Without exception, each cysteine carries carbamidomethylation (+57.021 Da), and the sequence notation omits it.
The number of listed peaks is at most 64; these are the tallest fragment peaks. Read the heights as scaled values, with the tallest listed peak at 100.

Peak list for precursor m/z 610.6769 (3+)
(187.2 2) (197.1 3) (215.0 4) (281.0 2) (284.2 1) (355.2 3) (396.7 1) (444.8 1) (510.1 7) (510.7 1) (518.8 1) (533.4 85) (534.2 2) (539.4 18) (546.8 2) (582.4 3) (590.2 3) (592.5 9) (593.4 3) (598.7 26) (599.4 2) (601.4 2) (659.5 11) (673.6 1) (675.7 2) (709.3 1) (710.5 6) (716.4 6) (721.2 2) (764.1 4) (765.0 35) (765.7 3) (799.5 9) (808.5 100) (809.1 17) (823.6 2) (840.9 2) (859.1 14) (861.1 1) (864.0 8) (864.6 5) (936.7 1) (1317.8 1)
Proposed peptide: LTSPNPFHLIYSILSK
Conf.: 99%
Monoisotopic mass: 1829.0087 Da; Precursor mass error: +0.1 ppm; Intensity explained: 72%; Bonds covered: 6 of 15; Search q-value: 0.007; Observed mass: 1829.009 Da
Annotation: {"808.5": "y14²⁺", "533.4": "y14-H2O³⁺ or b14³⁺", "765.0": "y13²⁺", "539.4": "y14³⁺", "859.1": "y15²⁺", "659.5": "y11²⁺", "592.5": "b6-H2O", "710.5": "y6", "716.4": "y12²⁺", "215.0": "b2", "582.4": "a6", "197.1": "b2-H2O", "187.2": "a2", "1317.8": "y11"}

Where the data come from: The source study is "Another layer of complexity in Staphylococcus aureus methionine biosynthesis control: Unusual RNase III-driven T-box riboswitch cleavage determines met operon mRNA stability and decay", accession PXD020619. Species sampled: Staphylococcus aureus subsp. aureus str. Newman. Digested with trypsin. The fragment scans are low resolution (about ±0.5 m/z).